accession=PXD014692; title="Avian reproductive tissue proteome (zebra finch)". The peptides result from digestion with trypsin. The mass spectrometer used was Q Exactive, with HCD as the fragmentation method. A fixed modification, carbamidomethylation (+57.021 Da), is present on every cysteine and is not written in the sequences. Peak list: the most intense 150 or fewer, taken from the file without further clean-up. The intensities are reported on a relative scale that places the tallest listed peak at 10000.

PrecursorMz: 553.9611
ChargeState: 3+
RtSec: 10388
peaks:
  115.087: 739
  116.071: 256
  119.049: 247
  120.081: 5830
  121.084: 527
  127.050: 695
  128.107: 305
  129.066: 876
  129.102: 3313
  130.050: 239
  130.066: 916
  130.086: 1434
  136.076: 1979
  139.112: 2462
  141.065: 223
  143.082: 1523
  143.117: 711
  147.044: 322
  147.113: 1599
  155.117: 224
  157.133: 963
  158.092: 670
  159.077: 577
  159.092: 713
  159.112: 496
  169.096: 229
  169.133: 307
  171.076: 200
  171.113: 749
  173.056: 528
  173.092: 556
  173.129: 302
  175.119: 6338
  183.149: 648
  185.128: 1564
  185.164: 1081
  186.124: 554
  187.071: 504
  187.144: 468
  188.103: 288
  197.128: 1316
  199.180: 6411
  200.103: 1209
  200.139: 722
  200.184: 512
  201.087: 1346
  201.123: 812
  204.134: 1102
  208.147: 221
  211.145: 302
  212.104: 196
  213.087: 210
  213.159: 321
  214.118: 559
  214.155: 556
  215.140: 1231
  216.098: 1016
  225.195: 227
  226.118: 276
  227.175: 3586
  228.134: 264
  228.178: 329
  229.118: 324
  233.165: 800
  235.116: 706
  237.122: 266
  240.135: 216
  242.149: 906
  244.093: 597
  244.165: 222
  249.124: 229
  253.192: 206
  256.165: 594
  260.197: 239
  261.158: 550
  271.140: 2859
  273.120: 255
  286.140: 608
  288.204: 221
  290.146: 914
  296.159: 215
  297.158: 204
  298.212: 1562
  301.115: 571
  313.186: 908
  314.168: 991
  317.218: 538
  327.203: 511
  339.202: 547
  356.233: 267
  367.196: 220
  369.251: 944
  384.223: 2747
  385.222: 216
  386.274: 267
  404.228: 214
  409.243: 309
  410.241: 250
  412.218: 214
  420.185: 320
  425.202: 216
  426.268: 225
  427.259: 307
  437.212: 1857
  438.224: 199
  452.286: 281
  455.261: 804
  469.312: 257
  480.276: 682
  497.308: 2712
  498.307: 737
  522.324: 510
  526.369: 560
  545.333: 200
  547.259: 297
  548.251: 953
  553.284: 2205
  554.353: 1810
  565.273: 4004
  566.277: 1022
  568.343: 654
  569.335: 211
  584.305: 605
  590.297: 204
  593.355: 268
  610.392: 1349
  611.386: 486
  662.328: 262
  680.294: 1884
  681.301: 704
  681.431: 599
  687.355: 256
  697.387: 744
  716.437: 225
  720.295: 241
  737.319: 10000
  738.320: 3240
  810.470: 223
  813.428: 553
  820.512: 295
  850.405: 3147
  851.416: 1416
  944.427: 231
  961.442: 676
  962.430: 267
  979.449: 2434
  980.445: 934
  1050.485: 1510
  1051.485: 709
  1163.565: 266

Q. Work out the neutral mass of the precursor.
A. Evaluating 3 × (m/z − 1.00728) gives 1658.861 Da.

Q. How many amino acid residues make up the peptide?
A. The peptide is 15 residues long.

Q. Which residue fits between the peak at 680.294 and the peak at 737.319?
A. It works out to 57.025, which fits glycine (G) (residue mass 57.021).

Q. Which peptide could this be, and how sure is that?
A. IIAAQLAEIGDQFDR
P(correct): 0.99

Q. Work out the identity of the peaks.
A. 175.119 (y1); 290.146 (y2); 437.212 (y3); 565.273 (y4); 680.294 (y5); 737.319 (y6); 850.405 (y7); 979.449 (y8); 1050.485 (y9); 1163.565 (y10); 227.175 (b2); 298.212 (b3); 369.251 (b4); 497.308 (b5); 610.392 (b6); 681.431 (b7); 810.470 (b8); 158.092 (y1-NH3); 273.120 (y2-NH3); 420.185 (y3-NH3); 547.259 (y4-H2O); 548.251 (y4-NH3); 720.295 (y6-NH3); 961.442 (y8-H2O); 962.430 (y8-NH3); 480.276 (b5-NH3); 199.180 (a2); 469.312 (a5); 115.087 (internal AA-CO); 143.082 (internal AA); 143.117 (internal IG-CO); 157.133 (internal IA-CO); 171.113 (internal IG); 173.056 (internal GD); 173.092 (internal AE-CO); 185.128 (internal IA); 200.103 (internal AQ); 201.087 (internal AE); 214.155 (internal QL-CO); 216.098 (internal DQ-CO); 242.149 (internal QL); 244.093 (internal DQ); 256.165 (internal IAA); 271.140 (internal AAQ); 286.140 (internal IGD); 296.159 (internal LAE-H2O); 301.115 (internal GDQ); 313.186 (internal AQL); 314.168 (internal LAE); 384.223 (internal IAAQ); 120.081 (imm(F)); 121.084 (imm(F) 13C); 200.184 (a2 13C); 228.178 (b2 13C); 498.307 (b5 13C); 566.277 (y4 13C); 681.301 (y5 13C); 738.320 (y6 13C); 980.445 (y8 13C); 1051.485 (y9 13C)

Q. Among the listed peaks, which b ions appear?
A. b2, b3, b4, b5, b6, b7 and b8.